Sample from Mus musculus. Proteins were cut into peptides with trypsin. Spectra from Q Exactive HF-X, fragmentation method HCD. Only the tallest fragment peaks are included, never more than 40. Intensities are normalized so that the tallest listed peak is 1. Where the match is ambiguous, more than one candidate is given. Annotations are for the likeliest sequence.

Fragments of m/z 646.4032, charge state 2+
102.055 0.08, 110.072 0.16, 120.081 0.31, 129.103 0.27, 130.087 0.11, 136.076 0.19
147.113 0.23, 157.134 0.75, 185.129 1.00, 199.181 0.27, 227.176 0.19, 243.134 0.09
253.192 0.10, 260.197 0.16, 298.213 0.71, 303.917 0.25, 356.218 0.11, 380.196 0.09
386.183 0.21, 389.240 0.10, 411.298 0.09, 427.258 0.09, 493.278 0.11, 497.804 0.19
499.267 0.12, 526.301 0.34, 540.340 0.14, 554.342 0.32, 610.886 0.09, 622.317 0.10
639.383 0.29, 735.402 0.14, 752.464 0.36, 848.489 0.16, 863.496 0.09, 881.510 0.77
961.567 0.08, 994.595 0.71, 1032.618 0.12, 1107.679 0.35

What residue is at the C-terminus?
Lysine, symbol K.

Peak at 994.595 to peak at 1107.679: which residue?
They sit 113.084 apart, and that matches leucine or isoleucine (L/I) (residue mass 113.084).

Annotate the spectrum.
y_1 +K 147.113 | y_2 +I 260.197 | y_3 +E 389.240 | y_4 +H 526.301 | y_5 +L 639.383 | y_6 +I 752.464 | y_7 +E 881.510 | y_8 +L 994.595 | y_8++ 497.804 | y_9 +L 1107.679 | y_9++ 554.342 | y_10++ +L 610.886 | b_2 +AL 185.129 | b_3 +L 298.213 | b_4 +L 411.298 | b_5 +E 540.340 | b_9 1032.618 | y_1-H2O 129.103 | y_1-NH3 130.087 | y_7-H2O 863.496 | a_2 157.134 | int(LL-CO) 199.181 | int(LL) 227.176 | int(LE) 243.134 | int(LLE) 356.218 | int(LHE) 380.196 | int(EILH) 493.278 | imm E 102.055 | imm H 110.072

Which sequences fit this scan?
ALLLEILHEIK, probability 99%

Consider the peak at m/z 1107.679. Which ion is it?
The peak at m/z 1107.679 belongs to y_9, i.e. the last 9 residues (LLEILHEIK), charge 1+.

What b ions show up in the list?
b2, b3, b4, b5 and b9.

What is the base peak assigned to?
Assignment for m/z 185.129: b_2, i.e. the first 2 residues (AL), charge 1+.